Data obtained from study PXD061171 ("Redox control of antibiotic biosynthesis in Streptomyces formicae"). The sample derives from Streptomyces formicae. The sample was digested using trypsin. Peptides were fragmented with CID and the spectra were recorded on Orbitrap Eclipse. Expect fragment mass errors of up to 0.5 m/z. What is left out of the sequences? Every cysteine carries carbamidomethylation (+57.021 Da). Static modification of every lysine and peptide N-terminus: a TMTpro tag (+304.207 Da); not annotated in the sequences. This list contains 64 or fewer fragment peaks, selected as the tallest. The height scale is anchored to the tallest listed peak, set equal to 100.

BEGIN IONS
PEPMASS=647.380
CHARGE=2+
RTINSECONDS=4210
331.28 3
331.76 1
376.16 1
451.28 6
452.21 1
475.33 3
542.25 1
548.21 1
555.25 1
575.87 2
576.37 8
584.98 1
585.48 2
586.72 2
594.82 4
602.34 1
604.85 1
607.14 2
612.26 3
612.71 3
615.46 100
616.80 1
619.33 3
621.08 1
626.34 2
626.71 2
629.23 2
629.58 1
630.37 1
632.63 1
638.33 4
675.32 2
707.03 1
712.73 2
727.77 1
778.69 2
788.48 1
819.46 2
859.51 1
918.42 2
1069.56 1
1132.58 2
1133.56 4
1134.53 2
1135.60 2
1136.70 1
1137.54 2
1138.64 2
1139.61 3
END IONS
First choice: AVAEIAM(+15.99)LR
Match probability: 90%
Runners-up: none
Modifications: oxidation on M7
Chemical formula: C50[13C]7H101N13[15N]2O16S
Theoretical neutral mass: 1292.7447 Da
Intensity explained: 7%
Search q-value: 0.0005
From protein: Conserved hypothetical secreted protein (KY5_0705, A0A291Q2H1)
Residues: 73-81
Organism: Streptomyces formicae
Annotation: [(475.33, "b2"), (619.33, "y5"), (638.33, "precursor-H2O(2+)"), (675.32, "b4"), (918.42, "y8")]